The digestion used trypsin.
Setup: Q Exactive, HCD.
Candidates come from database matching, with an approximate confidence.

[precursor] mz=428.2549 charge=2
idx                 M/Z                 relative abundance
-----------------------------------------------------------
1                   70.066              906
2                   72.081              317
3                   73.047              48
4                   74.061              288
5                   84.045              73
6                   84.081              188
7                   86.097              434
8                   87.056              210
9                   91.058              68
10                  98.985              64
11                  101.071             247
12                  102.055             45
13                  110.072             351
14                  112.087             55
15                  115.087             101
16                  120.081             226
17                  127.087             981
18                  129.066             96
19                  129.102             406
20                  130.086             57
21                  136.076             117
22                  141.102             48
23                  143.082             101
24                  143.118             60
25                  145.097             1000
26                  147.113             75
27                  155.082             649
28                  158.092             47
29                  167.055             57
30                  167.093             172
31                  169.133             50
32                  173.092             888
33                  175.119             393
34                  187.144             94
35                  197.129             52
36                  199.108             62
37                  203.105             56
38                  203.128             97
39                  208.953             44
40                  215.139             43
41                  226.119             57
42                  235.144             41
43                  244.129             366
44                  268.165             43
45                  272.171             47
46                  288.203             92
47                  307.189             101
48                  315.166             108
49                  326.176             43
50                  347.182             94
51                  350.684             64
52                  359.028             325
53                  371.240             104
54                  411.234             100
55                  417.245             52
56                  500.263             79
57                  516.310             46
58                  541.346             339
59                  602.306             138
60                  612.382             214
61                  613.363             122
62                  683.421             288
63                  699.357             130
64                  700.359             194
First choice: TAAALGPVR
Estimated probability: 95%
Chemical formula: C37H66N12O11 | Calculated mass: 854.4974 Da | Bonds covered: 5 of 8 | Order not shown by the fragments: T1-A2, L5-G6, P7-V8
Peak assignments: 70.066 Imm-P | 72.081 Imm-V | 74.061 a1 | 86.097 Imm-L/I | 112.087 Imm-R-17 | 115.087 internal AA-28 | 143.082 internal AA | 145.097 a2 | 155.082 b2-18 | 158.092 y1-17 | 169.133 internal PV-28 | 173.092 b2 | 175.119 y1 | 197.129 internal PV | 226.119 b3-18 | 244.129 b3 | 268.165 internal LGP | 315.166 b4 | 371.240 y3 | 411.234 y4-17 | 541.346 y5 | 612.382 y6 | 683.421 y7